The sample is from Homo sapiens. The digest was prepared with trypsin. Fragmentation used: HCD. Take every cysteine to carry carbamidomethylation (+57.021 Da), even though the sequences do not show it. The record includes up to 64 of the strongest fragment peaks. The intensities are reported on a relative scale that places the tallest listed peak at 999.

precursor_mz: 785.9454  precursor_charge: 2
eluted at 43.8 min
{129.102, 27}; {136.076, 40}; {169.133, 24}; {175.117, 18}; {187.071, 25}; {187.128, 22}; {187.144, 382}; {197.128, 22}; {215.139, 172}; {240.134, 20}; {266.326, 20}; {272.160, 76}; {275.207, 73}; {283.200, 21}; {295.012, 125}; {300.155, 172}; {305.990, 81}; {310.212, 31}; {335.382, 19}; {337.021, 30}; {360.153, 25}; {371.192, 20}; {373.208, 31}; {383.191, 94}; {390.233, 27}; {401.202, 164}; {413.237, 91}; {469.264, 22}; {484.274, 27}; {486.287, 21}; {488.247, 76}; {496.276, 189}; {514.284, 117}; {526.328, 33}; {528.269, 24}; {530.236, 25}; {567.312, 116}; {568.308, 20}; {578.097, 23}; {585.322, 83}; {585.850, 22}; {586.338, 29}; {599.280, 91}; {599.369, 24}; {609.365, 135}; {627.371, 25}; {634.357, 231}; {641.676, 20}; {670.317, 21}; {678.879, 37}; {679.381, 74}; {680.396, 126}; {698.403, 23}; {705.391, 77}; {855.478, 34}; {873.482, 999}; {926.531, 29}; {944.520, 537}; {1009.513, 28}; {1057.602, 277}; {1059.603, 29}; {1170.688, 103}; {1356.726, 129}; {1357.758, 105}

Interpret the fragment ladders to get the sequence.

In neutral form, the 2+ precursor at m/z 785.9454 has a mass of 1569.876 Da.

Start at 19.018 (water plus a proton) and follow the y series from the C-terminus:
y2 275.207: +256.189 = a gap consistent with K + K
y3 390.233: +115.026 = D
y5 634.357: +244.124 = a gap (could be F + P, or L/I + M, in either order)
y6 705.391: +71.034 = A
y8 873.482: +168.091 = a gap (could be A + P, in either order)
y9 944.520: +71.038 = A
y10 1057.602: +113.082 = L/I
y11 1170.688: +113.086 = L/I
Delta mass, final y ion to intact peptide (MH+): 400.20 = a stretch that the mass alone does not identify

Reading the b ions from the N-terminus, with a proton (1.007) as the start:
b2 215.139: +214.132 = a gap (could be L/I + T, in either order)
b3 272.160: +57.021 = G
b4 401.202: +129.042 = E
b5 514.284: +113.082 = L/I
b6 627.371: +113.087 = L/I
b7 698.403: +71.032 = A

Partial sequence: [214.132 Da]GELLA[168.091 Da]A[244.124 Da]D[256.189 Da]. Read L as L or I.

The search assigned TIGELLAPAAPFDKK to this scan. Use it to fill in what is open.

TI weighs 214.132, for the gap of 214.132.
PA weighs 168.090, for the gap of 168.091.
PF weighs 244.121, for the gap of 244.124.
KK weighs 256.190, for the gap of 256.189.
Calculated mass 1569.877 Da; observed 1569.876 Da.

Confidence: 0.99
Interpreted peaks: [(129.102, "y1-H2O"), (187.071, "int GE"), (187.144, "a2"), (197.128, "b2-H2O"), (215.139, "b2"), (240.134, "int APA"), (272.160, "b3"), (275.207, "y2"), (300.155, "int IGE"), (360.153, "int PFD"), (373.208, "y3-NH3"), (383.191, "b4-H2O"), (390.233, "y3"), (401.202, "b4"), (413.237, "int IGEL"), (488.247, "int PFDK"), (496.276, "b5-H2O"), (514.284, "b5"), (585.850, "y11++"), (599.280, "int PAAPFD"), (609.365, "b6-H2O"), (627.371, "b6"), (634.357, "y5"), (678.879, "y13++"), (680.396, "b7-H2O"), (698.403, "b7"), (705.391, "y6"), (855.478, "y8-H2O"), (873.482, "y8"), (944.520, "y9"), (1057.602, "y10"), (1170.688, "y11")]